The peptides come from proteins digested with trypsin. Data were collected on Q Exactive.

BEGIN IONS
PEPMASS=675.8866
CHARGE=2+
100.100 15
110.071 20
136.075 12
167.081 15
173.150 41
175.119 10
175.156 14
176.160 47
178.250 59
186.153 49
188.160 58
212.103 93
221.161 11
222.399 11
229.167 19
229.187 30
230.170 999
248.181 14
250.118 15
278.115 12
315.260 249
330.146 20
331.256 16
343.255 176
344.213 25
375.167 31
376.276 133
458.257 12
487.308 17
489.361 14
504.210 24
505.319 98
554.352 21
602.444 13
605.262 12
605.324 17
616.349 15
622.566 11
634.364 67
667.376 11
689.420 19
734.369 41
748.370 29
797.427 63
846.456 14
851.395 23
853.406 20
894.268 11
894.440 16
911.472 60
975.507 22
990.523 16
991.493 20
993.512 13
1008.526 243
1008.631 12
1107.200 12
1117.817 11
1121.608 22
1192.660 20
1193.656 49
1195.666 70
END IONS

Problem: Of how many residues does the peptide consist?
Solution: 7 residues in total.

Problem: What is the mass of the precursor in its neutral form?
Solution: The neutral mass is 1349.759 Da, from (m/z − 1.00728) × 2.

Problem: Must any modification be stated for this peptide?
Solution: Yes. Present: a TMT 6/10/11-plex tag on the N-terminus and a TMT 6/10/11-plex tag on K7.

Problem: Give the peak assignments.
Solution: 136.075 = imm Y | 230.170 = whole tag | 315.260 = a1 | 343.255 = b1 | 375.167 = internal-PNY | 376.276 = y1 | 487.308 = y2-H2O | 504.210 = internal-PNYE | 505.319 = y2 | 554.352 = b3 | 616.349 = y3-H2O | 634.364 = y3 | 667.376 = prec-NH3 2+ | 797.427 = y4 | 846.456 = b5 | 894.440 = y5-NH3 | 911.472 = y5 | 975.507 = b6 | 990.523 = y6-H2O | 991.493 = y6-NH3 | 1008.526 = y6

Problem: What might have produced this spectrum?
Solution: (tmt)-LPNYEEK(tmt) [very strong]